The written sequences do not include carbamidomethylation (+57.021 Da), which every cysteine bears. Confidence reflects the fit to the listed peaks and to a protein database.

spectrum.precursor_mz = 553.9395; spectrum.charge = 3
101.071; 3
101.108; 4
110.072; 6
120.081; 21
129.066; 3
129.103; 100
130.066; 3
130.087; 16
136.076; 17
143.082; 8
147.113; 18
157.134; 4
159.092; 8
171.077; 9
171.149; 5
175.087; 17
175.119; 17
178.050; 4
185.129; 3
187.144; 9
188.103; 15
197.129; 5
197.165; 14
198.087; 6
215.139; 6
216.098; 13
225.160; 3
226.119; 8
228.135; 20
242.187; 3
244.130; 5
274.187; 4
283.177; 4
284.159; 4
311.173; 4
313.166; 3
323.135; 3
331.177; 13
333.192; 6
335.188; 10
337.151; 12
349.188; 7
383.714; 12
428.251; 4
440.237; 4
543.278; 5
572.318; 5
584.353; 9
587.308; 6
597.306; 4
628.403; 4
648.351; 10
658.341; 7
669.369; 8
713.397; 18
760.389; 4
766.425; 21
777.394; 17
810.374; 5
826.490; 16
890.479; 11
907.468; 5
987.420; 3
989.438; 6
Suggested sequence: KIADDKYNDTFW[Oxidation]K
Assignment confidence: 75%
Also possible: n/a
What each peak is: 101.108 -> a1+, 120.081 -> immonium F, 129.103 -> y1-H2O+, 130.087 -> y1-NH3+, 136.076 -> immonium Y, 147.113 -> y1+, 159.092 -> immonium W, 225.160 -> b2-NH3+, 242.187 -> b2+, 331.177 -> y2-H2O+, 349.188 -> y2+, 428.251 -> b4+, 543.278 -> b5+, 597.306 -> y4+, 989.438 -> y7+

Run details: The biological material was derived from Homo sapiens. The sample: strain: VCaP; material: prostate cancer cell line. The sample was digested using trypsin. The instrument was Q Exactive Plus, and the fragmentation method was HCD.